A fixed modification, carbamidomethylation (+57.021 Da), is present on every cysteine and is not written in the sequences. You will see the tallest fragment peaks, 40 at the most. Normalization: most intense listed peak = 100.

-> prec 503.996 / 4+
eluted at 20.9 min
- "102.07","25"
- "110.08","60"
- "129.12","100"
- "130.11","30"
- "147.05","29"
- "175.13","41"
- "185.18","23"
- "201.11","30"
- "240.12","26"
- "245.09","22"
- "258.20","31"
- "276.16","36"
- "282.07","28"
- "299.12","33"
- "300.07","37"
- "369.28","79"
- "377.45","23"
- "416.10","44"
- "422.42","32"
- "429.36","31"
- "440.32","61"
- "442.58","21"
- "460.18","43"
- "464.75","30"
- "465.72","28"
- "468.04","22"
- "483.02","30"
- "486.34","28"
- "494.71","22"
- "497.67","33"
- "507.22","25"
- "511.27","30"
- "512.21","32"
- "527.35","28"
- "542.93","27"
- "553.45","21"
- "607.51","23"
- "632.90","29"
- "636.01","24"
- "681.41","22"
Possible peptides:
  KRDQEQVEAEGESSAPPR	99%
PTMs: none; Chemical formula: C81H133N27O33; Monoisotopic mass: 2011.9559 Da; Backbone bonds with an ion: 8 of 17; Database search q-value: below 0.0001; Source protein: DET1- and DDB1-associated protein 1 (Dda1, Q9D9Z5); Residues: 71-88; Taxon: Mus musculus; Observed mass: 2011.955 Da
Matched peaks:
- y1+, 175.13
- y3++, 185.18
- y3+, 369.28
- y4+, 440.32
- b8++, 507.22
- y5+, 527.35
- b9++, 542.93
- b10++, 607.51
- b11++, 636.01

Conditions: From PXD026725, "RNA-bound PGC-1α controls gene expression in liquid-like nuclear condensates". Taxonomy: Mus musculus. Proteins were cut into peptides with trypsin. Expect fragment mass errors of up to 0.5 m/z.